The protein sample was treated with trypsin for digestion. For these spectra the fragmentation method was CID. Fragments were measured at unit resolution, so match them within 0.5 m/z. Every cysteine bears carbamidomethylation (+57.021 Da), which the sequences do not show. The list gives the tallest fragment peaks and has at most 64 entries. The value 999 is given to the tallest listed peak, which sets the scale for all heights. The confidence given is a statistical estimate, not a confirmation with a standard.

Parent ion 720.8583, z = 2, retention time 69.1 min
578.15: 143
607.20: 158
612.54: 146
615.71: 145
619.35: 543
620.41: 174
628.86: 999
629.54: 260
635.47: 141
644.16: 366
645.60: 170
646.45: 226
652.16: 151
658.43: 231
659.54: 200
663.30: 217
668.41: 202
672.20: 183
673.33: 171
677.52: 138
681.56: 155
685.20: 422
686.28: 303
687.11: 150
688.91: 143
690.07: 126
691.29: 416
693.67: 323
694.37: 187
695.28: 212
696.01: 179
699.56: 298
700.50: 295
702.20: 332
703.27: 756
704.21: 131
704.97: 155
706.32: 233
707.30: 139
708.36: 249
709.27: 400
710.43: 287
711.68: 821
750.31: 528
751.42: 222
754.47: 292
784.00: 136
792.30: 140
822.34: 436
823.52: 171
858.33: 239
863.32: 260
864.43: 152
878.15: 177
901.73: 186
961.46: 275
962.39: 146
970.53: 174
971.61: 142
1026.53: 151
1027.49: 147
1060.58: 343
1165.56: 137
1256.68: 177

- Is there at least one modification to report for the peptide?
  No modification to report.

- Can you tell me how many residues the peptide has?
  12 residues.

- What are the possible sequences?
  1. AVDEYLMPFVEK (0.99)

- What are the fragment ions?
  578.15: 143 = b5
607.20: 158 = ?
612.54: 146 = ?
615.71: 145 = ?
619.35: 543 = y5
620.41: 174 = y5 13C
628.86: 999 = ?
629.54: 260 = ?
635.47: 141 = ?
644.16: 366 = ?
645.60: 170 = ?
646.45: 226 = ?
652.16: 151 = ?
658.43: 231 = ?
659.54: 200 = ?
663.30: 217 = ?
668.41: 202 = ?
672.20: 183 = ?
673.33: 171 = ?
677.52: 138 = ?
681.56: 155 = ?
685.20: 422 = y11²⁺
686.28: 303 = ?
687.11: 150 = ?
688.91: 143 = ?
690.07: 126 = ?
691.29: 416 = b6
693.67: 323 = ?
694.37: 187 = ?
695.28: 212 = ?
696.01: 179 = ?
699.56: 298 = ?
700.50: 295 = ?
702.20: 332 = ?
703.27: 756 = ?
704.21: 131 = ?
704.97: 155 = ?
706.32: 233 = ?
707.30: 139 = ?
708.36: 249 = ?
709.27: 400 = ?
710.43: 287 = ?
711.68: 821 = parent-H2O²⁺
750.31: 528 = y6
751.42: 222 = y6 13C
754.47: 292 = ?
784.00: 136 = ?
792.30: 140 = ?
822.34: 436 = b7
823.52: 171 = b7 13C
858.33: 239 = ?
863.32: 260 = y7
864.43: 152 = y7 13C
878.15: 177 = ?
901.73: 186 = ?
961.46: 275 = ?
962.39: 146 = ?
970.53: 174 = ?
971.61: 142 = ?
1026.53: 151 = y8
1027.49: 147 = ?
1060.58: 343 = ?
1165.56: 137 = b10
1256.68: 177 = ?

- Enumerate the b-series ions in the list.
  b5, b6, b7 and b10.

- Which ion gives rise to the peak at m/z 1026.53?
  The peak at m/z 1026.53 belongs to y8, i.e. the last 8 residues (YLMPFVEK), charge 1+.

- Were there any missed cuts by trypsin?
  Count: 0.

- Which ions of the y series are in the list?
  y5, y6, y7, y8 and y11.